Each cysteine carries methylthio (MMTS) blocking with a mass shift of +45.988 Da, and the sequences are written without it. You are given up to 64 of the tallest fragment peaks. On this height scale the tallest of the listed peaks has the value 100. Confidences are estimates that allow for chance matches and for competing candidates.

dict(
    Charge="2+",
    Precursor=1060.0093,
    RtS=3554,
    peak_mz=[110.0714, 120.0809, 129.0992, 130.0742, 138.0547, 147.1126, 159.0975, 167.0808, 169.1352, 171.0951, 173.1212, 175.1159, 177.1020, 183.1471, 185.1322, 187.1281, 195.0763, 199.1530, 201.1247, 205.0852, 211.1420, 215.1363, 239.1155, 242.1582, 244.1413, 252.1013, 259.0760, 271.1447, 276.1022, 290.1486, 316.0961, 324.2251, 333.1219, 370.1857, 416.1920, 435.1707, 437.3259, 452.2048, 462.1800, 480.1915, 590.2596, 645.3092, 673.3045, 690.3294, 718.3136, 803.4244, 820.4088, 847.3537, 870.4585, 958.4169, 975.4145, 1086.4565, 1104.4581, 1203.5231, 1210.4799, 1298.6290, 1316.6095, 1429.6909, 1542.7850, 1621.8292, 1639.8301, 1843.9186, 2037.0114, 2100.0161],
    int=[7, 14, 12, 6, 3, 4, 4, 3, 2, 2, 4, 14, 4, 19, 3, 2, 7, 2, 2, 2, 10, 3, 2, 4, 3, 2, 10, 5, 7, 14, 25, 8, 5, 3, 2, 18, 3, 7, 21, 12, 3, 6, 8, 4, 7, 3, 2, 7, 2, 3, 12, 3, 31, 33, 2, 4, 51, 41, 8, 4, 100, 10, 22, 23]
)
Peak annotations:
175.1159  y1
290.1486  y2
590.2596  y5
718.3136  y6
847.3537  y7
975.4145  y8
1104.4581  y9
1203.5231  y10
1316.6095  y11
1429.6909  y12
1542.7850  y13
1639.8301  y14
820.4088  y14^2
1843.9186  y16
276.1022  b2
333.1219  b3
480.1915  b4
690.3294  b6
1086.4565  y9-18
1621.8292  y14-18
259.0760  b2-17
316.0961  b3-17
416.1920  b4-64
462.1800  b4-18
673.3045  b6-17
120.0809  F immonium
What it could be: {"QM(ox)GFPIILVEQEQQGDDR": "99%"}
PTMs: oxidation on M2
Elemental formula: C90H143N25O32S
Calculated mass: 2118.0052 Da
Explained intensity: 67%
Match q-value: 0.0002
Precursor neutral mass: 2118.004 Da
Residues the ladder does not order: Q1-M2, Q14-D16

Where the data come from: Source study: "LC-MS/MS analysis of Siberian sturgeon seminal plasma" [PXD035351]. Source organism: Acipenser baerii. Recorded for this sample: material: seminal plasma; treatment: LH-RH injection. Digest: trypsin. The data come from Orbitrap Exploris 480.